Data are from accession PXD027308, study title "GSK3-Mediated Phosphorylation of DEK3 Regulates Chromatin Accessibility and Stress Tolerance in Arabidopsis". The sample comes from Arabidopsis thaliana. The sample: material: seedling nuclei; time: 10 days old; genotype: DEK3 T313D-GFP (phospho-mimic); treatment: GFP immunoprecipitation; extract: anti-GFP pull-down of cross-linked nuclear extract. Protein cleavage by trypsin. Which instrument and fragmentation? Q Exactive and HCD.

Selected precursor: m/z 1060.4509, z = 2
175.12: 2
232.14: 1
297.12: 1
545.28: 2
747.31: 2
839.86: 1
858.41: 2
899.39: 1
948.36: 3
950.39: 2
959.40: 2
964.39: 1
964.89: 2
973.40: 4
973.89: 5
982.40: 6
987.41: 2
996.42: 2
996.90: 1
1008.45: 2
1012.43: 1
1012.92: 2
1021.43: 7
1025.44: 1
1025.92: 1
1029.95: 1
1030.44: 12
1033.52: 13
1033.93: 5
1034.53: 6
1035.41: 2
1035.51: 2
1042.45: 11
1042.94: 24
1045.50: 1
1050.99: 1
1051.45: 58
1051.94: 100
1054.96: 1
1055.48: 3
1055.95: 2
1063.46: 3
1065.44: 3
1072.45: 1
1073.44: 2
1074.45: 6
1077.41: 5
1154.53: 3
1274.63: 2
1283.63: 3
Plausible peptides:
#1 QGQQGQPWEGQGQQGQQGR and a calcium ion in place of two protons (+37.947 Da), position not fixed by the fragments	tentative
Assigned peaks: p-17^2 1051.94; p-18^2 1051.45; b9 1077.41; y1 175.12; y18-18^2 987.41; y5 545.28; y17-17^2 959.40; y13^2 747.31; y18^2 996.42; y8 858.41; y15^2 839.86; b3-17 297.12; y2 232.14